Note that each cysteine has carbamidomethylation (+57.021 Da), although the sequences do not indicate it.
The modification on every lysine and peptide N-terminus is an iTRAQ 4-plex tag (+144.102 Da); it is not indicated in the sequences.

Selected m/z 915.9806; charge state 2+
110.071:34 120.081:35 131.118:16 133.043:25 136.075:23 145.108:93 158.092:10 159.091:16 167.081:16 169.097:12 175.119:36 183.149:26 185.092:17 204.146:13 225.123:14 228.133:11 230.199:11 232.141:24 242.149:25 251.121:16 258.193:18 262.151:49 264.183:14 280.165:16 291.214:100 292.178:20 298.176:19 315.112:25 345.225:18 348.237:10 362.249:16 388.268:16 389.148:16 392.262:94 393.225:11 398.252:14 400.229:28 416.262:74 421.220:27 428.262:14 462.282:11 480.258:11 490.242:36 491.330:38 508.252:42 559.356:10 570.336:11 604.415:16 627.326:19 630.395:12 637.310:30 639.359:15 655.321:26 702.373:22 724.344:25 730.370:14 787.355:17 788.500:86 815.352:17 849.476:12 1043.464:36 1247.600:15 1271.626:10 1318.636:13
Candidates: {"FESFCLDPSLVTK": "confident, 99%"}
Modified residues: only the fixed ones; Formula: C78[13C]6H131N17[15N]2O24S; Calculated mass: 1829.9477 Da; Explained intensity: 52%; Bond coverage: 10 of 12; Species: Mus musculus; Observed mass: 1829.947 Da; Stretches of unproven order: L6-D7, P8-S9
Marked peaks: 120.081 (immonium F) | 133.043 (immonium C(cam)) | 145.108 (whole tag) | 264.183 (a1) | 280.165 (internal-PSL-H2O) | 291.214 (y1) | 292.178 (b1) | 298.176 (internal-PSL) | 389.148 (internal-CLD) | 392.262 (y2) | 393.225 (a2) | 421.220 (b2) | 480.258 (a3) | 490.242 (b3-H2O) | 491.330 (y3) | 508.252 (b3) | 604.415 (y4) | 627.326 (a4) | 637.310 (b4-H2O) | 655.321 (b4) | 787.355 (a5) | 788.500 (y6) | 815.352 (b5) | 1043.464 (b7)

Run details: The biological material was derived from Mus musculus. Recorded for this sample: material: sperm; itraq mix: Cmtm4 knockout and wild type. Proteolytic enzyme: trypsin. Note that the instrument was Q Exactive.